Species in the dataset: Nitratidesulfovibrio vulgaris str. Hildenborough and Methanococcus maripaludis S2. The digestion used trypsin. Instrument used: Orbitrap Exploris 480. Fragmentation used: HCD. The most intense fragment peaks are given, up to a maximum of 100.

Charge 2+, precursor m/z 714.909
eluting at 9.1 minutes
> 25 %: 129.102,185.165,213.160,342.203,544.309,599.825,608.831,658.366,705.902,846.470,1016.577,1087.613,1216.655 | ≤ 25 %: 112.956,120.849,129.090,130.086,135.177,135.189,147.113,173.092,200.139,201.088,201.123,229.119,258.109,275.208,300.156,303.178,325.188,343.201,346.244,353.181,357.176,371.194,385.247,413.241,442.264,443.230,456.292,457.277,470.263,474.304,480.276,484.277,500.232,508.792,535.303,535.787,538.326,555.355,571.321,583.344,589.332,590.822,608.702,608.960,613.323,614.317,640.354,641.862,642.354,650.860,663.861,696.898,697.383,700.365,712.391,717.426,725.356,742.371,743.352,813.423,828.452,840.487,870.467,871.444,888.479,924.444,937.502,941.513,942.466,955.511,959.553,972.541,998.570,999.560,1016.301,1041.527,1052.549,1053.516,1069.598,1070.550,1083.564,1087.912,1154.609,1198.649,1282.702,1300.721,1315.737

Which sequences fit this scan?
LVEAGLEKDQAKK (almost certain, 99%)

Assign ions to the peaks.
129.102 y1-H2O; 130.086 y1-NH3; 147.113 y1; 173.092 int. EA-CO; 185.165 a2; 200.139 int. AK; 201.088 int. EA; 201.123 int. VE-CO; 213.160 b2; 229.119 int. VE; 258.109 int. EAG; 275.208 y2; 300.156 int. VEA; 342.203 b3; 346.244 y3; 357.176 int. VEAG; 371.194 int. EAGL; 385.247 a4; 413.241 b4; 442.264 a5; 456.292 y4-H2O; 457.277 y4-NH3; 470.263 b5; 474.304 y4; 480.276 y8++; 508.792 y9++; 535.303 y10-H2O++; 544.309 y10++; 555.355 a6; 571.321 y5-H2O; 583.344 b6; 589.332 y5; 599.825 y11-H2O++; 608.831 y11++; 658.366 y12++; 705.902 precursor-H2O++; 712.391 b7; 717.426 y6; 828.452 y7-H2O; 840.487 b8; 846.470 y7; 937.502 b9-H2O; 955.511 b9; 959.553 y8; 998.570 y9-H2O; 1016.577 y9; 1069.598 y10-H2O; 1083.564 b10; 1087.613 y10; 1154.609 b11; 1198.649 y11-H2O; 1216.655 y11; 1282.702 b12

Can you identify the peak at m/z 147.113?
Ion: y1. m/z: 147.113. Corresponds to the last residue (K), charge 1+.

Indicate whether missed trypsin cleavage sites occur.
Missed cleavages: 2; C-terminal to K8 and K12.

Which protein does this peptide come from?
Elongation factor 2 (fusA, Q6LXI2, Methanococcus maripaludis), residues 528 to 540.

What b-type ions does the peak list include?
b2, b3, b4, b5, b6, b7, b8, b9, b10, b11 and b12.